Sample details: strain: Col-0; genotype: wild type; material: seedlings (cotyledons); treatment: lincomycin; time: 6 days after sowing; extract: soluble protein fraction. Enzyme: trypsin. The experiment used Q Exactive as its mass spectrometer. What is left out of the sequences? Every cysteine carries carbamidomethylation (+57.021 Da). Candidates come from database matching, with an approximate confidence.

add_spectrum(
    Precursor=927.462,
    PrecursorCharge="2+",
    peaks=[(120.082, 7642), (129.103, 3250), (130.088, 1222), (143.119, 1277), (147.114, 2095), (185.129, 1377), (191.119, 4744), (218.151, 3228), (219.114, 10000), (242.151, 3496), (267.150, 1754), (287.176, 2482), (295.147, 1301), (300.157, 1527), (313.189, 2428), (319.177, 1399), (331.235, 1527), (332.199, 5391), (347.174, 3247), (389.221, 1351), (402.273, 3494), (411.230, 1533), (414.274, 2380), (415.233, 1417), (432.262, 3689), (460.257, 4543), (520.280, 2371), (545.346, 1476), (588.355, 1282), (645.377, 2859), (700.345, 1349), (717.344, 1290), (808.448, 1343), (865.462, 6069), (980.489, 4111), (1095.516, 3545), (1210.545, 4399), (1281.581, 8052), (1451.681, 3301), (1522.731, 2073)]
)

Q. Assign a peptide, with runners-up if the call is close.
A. AFIAGIADDN[+0.9840]GYGWAIAK
Match confidence: 0.99

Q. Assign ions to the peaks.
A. y1 +K at 147.11, y2 +A at 218.15, y3 +I at 331.24, y4 +A at 402.27, y5 +W at 588.36, y6 +G at 645.38, y8 +GY at 865.46, y9 +N[+0.9840] at 980.49, y10 +D at 1095.52, y11 +D at 1210.55, y12 +A at 1281.58, y14 +GI at 1451.68, y15 +A at 1522.73, b2 +AF at 219.11, b3 +I at 332.20, b5 +AG at 460.26, y1-H2O at 129.10, y1-NH3 at 130.09, y14-H2O 2+ at 717.34, a2 at 191.12, a5 at 432.26, IA internal at 185.13, IAG internal at 242.15, IAD internal at 300.16, AGIA internal at 313.19, FIAG internal at 389.22, imm. F at 120.08

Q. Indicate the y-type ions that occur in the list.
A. y1, y2, y3, y4, y5, y6, y8, y9, y10, y11, y12, y14 and y15.